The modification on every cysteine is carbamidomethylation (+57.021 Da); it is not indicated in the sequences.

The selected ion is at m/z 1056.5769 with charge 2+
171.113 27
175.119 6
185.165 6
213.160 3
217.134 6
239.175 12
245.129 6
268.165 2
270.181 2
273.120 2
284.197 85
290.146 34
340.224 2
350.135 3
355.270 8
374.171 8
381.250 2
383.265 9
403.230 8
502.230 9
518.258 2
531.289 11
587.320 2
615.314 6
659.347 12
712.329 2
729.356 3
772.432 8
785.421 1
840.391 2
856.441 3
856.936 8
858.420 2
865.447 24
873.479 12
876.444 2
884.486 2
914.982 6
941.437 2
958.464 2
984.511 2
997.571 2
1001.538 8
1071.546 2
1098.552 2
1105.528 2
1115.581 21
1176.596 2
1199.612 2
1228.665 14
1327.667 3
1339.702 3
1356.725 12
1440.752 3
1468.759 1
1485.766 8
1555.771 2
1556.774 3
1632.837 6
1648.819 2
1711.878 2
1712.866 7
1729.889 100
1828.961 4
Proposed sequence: AVIVPFEQLNQTLQQIN(+0.98)R (prob. 0.99)
Mods: deamidation on N17 | Elemental formula: C94H154N26O29 | Intensity explained: 89% | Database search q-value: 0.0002 | Taxon: Synechocystis sp. | Observed mass: 2111.139 Da
Fragment matches:
b2	171.113
y1	175.119
VI-CO internal	185.165
VI internal	213.160
PF-CO internal	217.134
PF internal	245.129
y2-NH3	273.120
b3	284.197
y2	290.146
a4	355.270
PFE internal	374.171
b4	383.265
y3	403.230
PFEQ internal	502.230
FEQL internal	518.258
y4	531.289
PFEQL internal	615.314
y5	659.347
PFEQLN internal	729.356
y6	772.432
y14-NH3++	856.936
y14++	865.447
y7	873.479
b8	884.486
y15++	914.982
y8-NH3	984.511
b9	997.571
y8	1001.538
y9-NH3	1098.552
y9	1115.581
y10	1228.665
y11-NH3	1339.702
y11	1356.725
y12	1485.766
y13	1632.837
y14-H2O	1711.878
y14-NH3	1712.866
y14	1729.889
y15	1828.961

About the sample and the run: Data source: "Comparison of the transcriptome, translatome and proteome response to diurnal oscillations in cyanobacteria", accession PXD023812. In terms of species, the sample is from Synechocystis sp. PCC 6803 substr. GT-I. Experimental condition: strain: PCC 6803 substrain GT-I; material: cells; medium: BG-11; setting: turbidostat photobioreactor, artificial day-night light regime, 7% CO2. Digested with trypsin. Precursors were fragmented using HCD; instrument: Q Exactive HF.